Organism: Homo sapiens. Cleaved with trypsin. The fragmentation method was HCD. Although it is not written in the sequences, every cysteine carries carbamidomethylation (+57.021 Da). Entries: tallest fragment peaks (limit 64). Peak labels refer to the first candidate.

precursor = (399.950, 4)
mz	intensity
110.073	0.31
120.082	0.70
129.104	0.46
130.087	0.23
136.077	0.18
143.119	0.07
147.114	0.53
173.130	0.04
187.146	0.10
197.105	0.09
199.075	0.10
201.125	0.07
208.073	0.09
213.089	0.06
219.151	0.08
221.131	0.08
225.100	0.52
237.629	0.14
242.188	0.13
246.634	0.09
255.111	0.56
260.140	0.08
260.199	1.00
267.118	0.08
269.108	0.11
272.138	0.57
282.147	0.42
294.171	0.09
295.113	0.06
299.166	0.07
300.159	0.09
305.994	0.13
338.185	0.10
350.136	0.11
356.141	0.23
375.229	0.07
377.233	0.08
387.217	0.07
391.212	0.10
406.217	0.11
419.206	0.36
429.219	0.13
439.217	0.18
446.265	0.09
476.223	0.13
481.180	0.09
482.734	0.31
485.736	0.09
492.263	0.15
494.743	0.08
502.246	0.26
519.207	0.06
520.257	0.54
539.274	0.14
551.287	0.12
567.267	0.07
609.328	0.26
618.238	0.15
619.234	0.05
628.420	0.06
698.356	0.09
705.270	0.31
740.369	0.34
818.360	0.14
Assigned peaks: 147.114 [y1], 260.199 [y2], 375.229 [y3], 446.265 [y4], 609.328 [y5], 740.369 [y6], 439.217 [y7++], 482.734 [y8++], 539.274 [y9++], 272.138 [b2], 419.206 [b3], 520.257 [b4], 429.219 [b7++], 494.743 [b8++], 129.104 [y1-H2O], 130.087 [y1-NH3], 242.188 [y2-H2O], 255.111 [b2-NH3], 502.246 [b4-H2O], 485.736 [b8-H2O++], 567.267 [b9-H2O++], 391.212 [a3], 492.263 [a4], 173.130 [internal-IS-CO], 197.105 [internal-SH-CO], 201.125 [internal-IS], 225.100 [internal-SH], 267.118 [internal-MY-CO], 269.108 [internal-HM], 295.113 [internal-MY], 300.159 [internal-ADI], 338.185 [internal-ISH], 350.136 [internal-YAD], 356.141 [internal-SHM], 481.180 [internal-MYAD], 519.207 [internal-SHMY], 110.073 [immonium H], 120.082 [immonium F], 136.077 [immonium Y]
Top candidate: DRFTISHMYADIK - fairly high
PTMs: none
Elemental formula: C71H109N19O21S
Theoretical neutral mass: 1595.7766 Da
Bonds covered: 11 of 12
From protein: General transcription factor IIH subunit 1 (GTF2H1, P32780)
Protein positions: 39-51
Taxon: Homo sapiens
Neutral mass: 1595.771 Da
Stretches of unproven order: D1-R2